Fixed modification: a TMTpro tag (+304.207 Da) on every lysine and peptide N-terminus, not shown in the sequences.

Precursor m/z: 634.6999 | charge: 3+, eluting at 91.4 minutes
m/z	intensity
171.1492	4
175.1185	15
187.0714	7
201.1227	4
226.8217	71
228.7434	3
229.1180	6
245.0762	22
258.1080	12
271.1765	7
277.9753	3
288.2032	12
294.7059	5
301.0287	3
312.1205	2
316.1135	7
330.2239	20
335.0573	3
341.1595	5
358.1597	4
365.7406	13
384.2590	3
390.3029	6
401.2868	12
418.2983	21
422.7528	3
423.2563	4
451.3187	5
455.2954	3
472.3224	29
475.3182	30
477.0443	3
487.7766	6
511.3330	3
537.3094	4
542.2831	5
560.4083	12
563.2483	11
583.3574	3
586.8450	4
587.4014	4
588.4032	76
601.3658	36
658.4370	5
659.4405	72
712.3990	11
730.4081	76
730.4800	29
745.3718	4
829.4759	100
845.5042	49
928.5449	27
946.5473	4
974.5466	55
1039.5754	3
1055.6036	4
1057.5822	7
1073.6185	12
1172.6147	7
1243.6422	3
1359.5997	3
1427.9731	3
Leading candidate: IGLAADEVVEEALLR (prob. 0.99)
Modified residues: only the fixed ones; Chemical formula: C78[13C]7H145N19[15N]2O27; Calculated monoisotopic mass: 1901.0794 Da; Intensity explained: 80%; Bonds covered: 14 of 14; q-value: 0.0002
Matched peaks: 175.1185 (y1); 288.2032 (y2); 401.2868 (y3); 472.3224 (y4); 601.3658 (y5); 730.4081 (y6); 829.4759 (y7); 928.5449 (y8); 1057.5822 (y9); 1172.6147 (y10); 1243.6422 (y11); 418.2983 (b1); 475.3182 (b2); 588.4032 (b3); 659.4405 (b4); 730.4800 (b5); 845.5042 (b6); 974.5466 (b7); 1073.6185 (b8); 271.1765 (y2-NH3); 384.2590 (y3-NH3); 455.2954 (y4-NH3); 583.3574 (y5-H2O); 712.3990 (y6-H2O); 1039.5754 (y9-H2O); 1055.6036 (b8-H2O); 390.3029 (a1); 560.4083 (a3); 946.5473 (a7); 187.0714 (AD internal); 201.1227 (EV-CO internal); 229.1180 (EV internal); 245.0762 (DE internal); 258.1080 (AAD internal); 316.1135 (ADE internal); 358.1597 (VEE internal)

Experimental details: The digestion used trypsin. Instrument = Orbitrap Fusion Lumos.